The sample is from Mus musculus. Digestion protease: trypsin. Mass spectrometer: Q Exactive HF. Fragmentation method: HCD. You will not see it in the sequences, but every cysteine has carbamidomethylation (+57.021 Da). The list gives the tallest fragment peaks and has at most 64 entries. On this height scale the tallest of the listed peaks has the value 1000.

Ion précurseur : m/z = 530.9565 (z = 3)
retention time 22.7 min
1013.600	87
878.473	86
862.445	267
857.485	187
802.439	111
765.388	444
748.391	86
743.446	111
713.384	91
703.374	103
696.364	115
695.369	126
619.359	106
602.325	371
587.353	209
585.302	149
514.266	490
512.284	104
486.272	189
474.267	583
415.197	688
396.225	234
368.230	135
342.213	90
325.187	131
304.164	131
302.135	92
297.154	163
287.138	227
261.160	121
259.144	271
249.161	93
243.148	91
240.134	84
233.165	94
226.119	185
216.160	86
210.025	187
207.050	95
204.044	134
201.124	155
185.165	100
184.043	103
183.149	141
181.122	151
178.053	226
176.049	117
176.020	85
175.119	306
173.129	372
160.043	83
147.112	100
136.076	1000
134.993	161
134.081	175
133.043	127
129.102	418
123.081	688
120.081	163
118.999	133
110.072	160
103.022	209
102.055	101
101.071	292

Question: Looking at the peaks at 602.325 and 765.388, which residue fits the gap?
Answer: Measured gap 163.063 versus residue mass 163.063: a match to tyrosine (Y).

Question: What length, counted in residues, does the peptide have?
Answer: It contains 13 residues.

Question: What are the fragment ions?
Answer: 101.07 [a1] | 102.06 [E immonium] | 120.08 [b2-H2O²⁺] | 136.08 [Y immonium] | 175.12 [y1] | 240.13 [b2-NH3] | 287.14 [y2-NH3] | 304.16 [y2] | 474.27 [y4] | 585.30 [y5-NH3] | 602.33 [y5] | 695.37 [b6-H2O] | 713.38 [b6] | 765.39 [y6] | 878.47 [y7]

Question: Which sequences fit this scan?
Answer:
* QKDIEVLYQGIER (prob. 0.99)

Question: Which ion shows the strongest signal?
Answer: The ion observed at m/z 136.076 is Y immonium. It represents the immonium ion of tyrosine.

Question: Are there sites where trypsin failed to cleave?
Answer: Total missed: 1 (after K2).